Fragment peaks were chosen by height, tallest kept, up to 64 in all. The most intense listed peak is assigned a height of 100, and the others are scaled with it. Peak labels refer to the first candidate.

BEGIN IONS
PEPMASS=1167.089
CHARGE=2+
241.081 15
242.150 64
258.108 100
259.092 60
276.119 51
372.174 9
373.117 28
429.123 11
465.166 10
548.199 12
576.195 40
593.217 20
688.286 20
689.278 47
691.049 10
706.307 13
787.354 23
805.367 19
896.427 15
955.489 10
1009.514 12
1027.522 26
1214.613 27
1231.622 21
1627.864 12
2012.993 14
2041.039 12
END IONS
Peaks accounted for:
y(2)+	276.119
y(14)+	1627.864
b(5)+	593.217
b(6)+	706.307
b(7)+	805.367
b(11)+	1231.622
y(2)-H2O+	258.108
y(2)-NH3+	259.092
y(3)-NH3+	372.174
b(4)-NH3+	429.123
b(5)-NH3+	576.195
b(6)-H2O+	688.286
b(6)-NH3+	689.278
b(7)-H2O+	787.354
b(11)-NH3+	1214.613
b(18)-NH3+	2041.039
internal LQ	242.150
Top candidate: QSDDFIVIKANPLC(+57.02)ETLLQE (confidence 90%)
Chemical formula: C102H165N25O35S
Calculated mass: 2332.1621 Da
Matched intensity: 78%
Bond coverage: 5 of 19
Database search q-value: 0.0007
From protein: UDP-N-acetyl-D-mannosamine dehydrogenase (NVIE_007590, A0A060HHE4)
Species: Nitrososphaera viennensis
Order not fixed by the main ion series: Q1-F5, I8-N11, P12-L18, Q19-E20

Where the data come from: Biological source: Nitrososphaera viennensis EN76. Sample details: strain: EN76; material: cells; treatment: copper limitation (TETA chelator); time: 13 days; extract: TRIzol protein extract. Peptides were produced with trypsin as the protease. Analysis was carried out on Q Exactive Plus. Multiply charged fragments may be listed at their singly charged m/z, since the data were charge-deconvoluted.